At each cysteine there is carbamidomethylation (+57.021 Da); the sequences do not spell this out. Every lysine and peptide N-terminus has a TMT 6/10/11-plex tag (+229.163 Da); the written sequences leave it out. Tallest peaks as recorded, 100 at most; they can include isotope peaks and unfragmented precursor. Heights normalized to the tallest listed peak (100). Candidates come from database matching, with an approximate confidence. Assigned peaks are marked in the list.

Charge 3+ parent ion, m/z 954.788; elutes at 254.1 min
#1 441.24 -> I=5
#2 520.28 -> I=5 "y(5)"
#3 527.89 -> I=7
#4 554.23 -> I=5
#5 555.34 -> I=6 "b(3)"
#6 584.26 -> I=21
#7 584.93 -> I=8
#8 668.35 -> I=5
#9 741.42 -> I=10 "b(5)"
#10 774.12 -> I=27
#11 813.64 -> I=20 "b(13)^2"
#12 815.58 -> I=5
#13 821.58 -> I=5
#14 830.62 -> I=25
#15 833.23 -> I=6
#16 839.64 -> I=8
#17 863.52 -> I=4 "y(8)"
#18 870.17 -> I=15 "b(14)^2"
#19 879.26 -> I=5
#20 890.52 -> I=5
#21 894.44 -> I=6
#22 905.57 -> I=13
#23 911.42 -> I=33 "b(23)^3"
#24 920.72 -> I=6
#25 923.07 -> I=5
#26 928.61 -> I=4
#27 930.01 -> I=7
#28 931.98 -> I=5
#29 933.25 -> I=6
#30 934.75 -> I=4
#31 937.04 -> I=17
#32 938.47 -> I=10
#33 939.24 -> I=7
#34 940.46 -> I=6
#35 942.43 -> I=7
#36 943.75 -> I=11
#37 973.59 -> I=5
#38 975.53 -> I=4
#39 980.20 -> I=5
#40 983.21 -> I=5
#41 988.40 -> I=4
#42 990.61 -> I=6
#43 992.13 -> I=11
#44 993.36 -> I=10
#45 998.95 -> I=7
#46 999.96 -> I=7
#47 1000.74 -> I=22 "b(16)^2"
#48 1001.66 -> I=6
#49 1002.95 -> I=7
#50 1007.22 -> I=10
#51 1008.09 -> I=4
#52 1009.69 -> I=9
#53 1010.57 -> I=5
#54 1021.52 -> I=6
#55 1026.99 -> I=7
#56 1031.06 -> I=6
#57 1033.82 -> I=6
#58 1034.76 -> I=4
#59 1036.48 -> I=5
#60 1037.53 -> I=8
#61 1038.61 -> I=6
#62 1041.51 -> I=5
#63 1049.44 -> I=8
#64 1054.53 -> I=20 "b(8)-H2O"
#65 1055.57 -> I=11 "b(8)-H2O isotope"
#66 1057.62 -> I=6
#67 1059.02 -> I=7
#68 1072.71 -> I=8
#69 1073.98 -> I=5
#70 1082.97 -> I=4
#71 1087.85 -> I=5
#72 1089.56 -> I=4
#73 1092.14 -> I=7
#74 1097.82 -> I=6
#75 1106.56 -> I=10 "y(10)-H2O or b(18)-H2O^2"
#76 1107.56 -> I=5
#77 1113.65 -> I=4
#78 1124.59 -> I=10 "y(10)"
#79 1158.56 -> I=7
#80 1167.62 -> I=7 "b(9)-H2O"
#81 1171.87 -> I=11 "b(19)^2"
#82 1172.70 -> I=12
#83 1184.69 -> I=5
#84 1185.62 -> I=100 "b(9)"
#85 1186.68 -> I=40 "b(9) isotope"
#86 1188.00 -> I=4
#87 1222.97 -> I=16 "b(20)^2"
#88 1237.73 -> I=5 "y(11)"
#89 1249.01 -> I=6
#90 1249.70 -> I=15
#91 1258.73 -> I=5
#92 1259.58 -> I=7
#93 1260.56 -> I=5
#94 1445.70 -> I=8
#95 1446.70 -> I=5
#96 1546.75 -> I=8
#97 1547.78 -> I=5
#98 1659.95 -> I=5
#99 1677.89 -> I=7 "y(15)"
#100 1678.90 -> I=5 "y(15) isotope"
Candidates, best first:
* EPVGEDESIPEDVLNFDDLTADTL - 90%
Elemental formula: C121[13C]4H193N26[15N]O49
Cleavages seen: 9 of 23
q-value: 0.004
Protein's organism: Rattus norvegicus
Specificity: one end was not made by the enzyme

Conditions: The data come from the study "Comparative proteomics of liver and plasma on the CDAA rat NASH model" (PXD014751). Organism(s): Rattus norvegicus. Recorded for this sample: strain: Han Wistar (RjHan:WI); time: 12 weeks on diet; diet: CDAA and CSAA animals mixed in one TMT plex. Peptides were produced with trypsin as the protease. The instrument in this experiment was Orbitrap Fusion Lumos; ions were fragmented by CID. MS2 resolution: low (0.5 m/z tolerance).